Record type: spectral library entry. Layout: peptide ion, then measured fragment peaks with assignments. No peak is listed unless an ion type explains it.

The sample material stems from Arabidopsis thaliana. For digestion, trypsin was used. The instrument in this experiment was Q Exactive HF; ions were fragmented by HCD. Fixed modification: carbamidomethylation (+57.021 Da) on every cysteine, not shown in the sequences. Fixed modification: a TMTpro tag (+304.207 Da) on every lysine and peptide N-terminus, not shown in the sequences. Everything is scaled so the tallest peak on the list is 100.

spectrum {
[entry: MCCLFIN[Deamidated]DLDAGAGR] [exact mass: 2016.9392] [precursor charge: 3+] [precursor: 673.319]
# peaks
112.0871 [4] [immonium R-NH3] 120.0809 [100] [immonium F] 158.0923 [8] [y(1)-NH3]
175.1188 [15] [y(1)] 215.1134 [6] [y(2)-NH3] 229.1181 [4] [internal IN[Deamidated]]
232.1402 [4] [y(2)] 305.2138 [16] [tag ion] 344.1442 [5] [internal IN[Deamidated]D]
360.1980 [9] [y(4)] 408.2591 [6] [a(1)] 414.2084 [4] [y(5)-NH3]
431.2354 [71] [y(5)] 436.2541 [43] [b(1)] 546.2623 [12] [y(6)]
568.2898 [5] [a(2)] 596.2845 [27] [b(2)] 659.3458 [30] [y(7)]
728.3198 [22] [a(3)] 756.3143 [56] [b(3)] 774.3723 [24] [y(8)]
841.4017 [15] [a(4)] 869.3983 [29] [b(4)] 872.3752 [8] [y(9)-NH3]
889.3987 [53] [y(9)] 988.4716 [4] [a(5)] 1016.4658 [8] [b(5)]
1149.5516 [5] [y(11)]
}
Est. probability: 99%

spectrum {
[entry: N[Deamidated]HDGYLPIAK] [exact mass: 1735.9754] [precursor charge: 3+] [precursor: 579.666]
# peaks
110.0717 [4] [immonium H] 136.0760 [8] [immonium Y] 279.1540 [7] [b(2)^2]
305.2144 [21] [tag ion] 336.6673 [8] [b(3)^2] 365.1784 [17] [b(4)^2]
420.2416 [8] [b(1)] 451.3202 [100] [y(1)] 522.3582 [11] [y(2)]
635.4443 [3] [y(3)] 732.4941 [7] [y(4)]
}
Est. probability: 99%